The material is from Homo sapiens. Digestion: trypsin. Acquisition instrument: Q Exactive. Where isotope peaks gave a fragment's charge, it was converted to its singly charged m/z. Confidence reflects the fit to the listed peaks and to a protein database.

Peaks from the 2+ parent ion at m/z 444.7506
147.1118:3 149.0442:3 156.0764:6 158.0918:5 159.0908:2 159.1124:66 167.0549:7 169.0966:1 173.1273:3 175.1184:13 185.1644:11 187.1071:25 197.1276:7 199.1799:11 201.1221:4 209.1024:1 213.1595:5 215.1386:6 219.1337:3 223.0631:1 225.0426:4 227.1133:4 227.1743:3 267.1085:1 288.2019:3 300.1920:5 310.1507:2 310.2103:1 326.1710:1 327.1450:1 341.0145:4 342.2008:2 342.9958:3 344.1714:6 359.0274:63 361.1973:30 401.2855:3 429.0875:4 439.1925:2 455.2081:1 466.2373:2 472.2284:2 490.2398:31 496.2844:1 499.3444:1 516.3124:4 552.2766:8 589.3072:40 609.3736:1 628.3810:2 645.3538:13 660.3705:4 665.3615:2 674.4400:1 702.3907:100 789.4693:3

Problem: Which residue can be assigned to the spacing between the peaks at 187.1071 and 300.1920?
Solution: Gap of 113.0849 observed, consistent with residue mass 113.0841 for leucine or isoleucine (L/I).

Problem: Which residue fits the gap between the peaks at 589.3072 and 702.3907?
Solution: Gap of 113.0835 observed, consistent with residue mass 113.0841 for leucine or isoleucine (L/I).

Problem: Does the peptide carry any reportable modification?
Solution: No modification to report.

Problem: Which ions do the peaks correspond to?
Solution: 175.1184 [y1] | 361.1973 [y2] | 490.2398 [y3] | 589.3072 [y4] | 702.3907 [y5] | 187.1071 [b2] | 300.1920 [b3] | 158.0918 [y1-NH3] | 344.1714 [y2-NH3] | 472.2284 [y3-H2O] | 169.0966 [b2-H2O] | 159.1124 [a2] | 185.1644 [int(VL-CO)] | 213.1595 [int(VL)] | 342.2008 [int(LVE)] | 159.0908 [immonium W]

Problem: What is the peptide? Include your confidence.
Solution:
* SVLVEWR (prob. 99%)